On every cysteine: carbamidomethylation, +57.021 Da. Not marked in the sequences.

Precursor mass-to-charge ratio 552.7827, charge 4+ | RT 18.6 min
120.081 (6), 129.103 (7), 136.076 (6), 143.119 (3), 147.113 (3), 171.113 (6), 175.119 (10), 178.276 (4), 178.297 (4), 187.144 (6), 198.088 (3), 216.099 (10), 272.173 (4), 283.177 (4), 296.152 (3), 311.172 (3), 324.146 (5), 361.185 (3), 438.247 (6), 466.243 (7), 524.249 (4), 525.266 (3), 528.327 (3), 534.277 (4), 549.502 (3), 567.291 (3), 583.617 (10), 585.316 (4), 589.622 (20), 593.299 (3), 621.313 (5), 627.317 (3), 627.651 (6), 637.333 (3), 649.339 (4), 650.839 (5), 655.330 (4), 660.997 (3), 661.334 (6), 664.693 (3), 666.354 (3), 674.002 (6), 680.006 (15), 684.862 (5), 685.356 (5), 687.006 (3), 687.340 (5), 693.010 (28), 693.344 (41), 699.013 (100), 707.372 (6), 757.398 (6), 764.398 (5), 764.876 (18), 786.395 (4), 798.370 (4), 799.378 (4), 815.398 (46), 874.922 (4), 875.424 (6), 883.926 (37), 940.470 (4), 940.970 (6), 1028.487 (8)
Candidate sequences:
- IGGTLHTCALRPM(ox)FIYGER [0.85]
PTMs: oxidation on M13
Elemental formula: C97H154N28O27S2
Error: +1.7 ppm
Intensity explained: 62%
Backbone bonds with an ion: 14 of 18
Neutral mass: 2207.102 Da
Residues the ladder does not order: L10-R11, P12-F14, G17-E18
Fragment annotation: 699.013: y18 3+, 815.398: y13 2+, 883.926: y14 2+, 589.622: y14 3+, 764.876: y12 2+, 680.006: y17 3+, 175.119: y1, 216.099: internal-GGT, 1028.487: y8, 136.076: Y immonium, 627.651: y15 3+ isotope, 661.334: y16 3+ isotope, 120.081: F immonium, 875.424: y14-NH3 2+, 171.113: b2, 940.970: y15 2+ isotope, 684.862: y11 2+, 524.249: y4, 649.339: y10 2+, 940.470: y15 2+, 786.395: b14 2+, 874.922: y14-H2O 2+, 627.317: y15 3+, 361.185: y3, 311.172: b4-H2O, 143.119: a2, 660.997: y16 3+, 198.088: internal-GGT-H2O, 637.333: y5

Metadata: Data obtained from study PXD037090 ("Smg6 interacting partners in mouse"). The sample was sourced from Mus musculus. Sample details: material: chromatoid body from testis; genotype: Smg6 germ-cell conditional knockout (Ngn3-Cre); extract: DDX4 immunoprecipitation (chromatoid body isolation). Proteolysis: trypsin. These are HCD spectra acquired on LTQ Orbitrap Elite.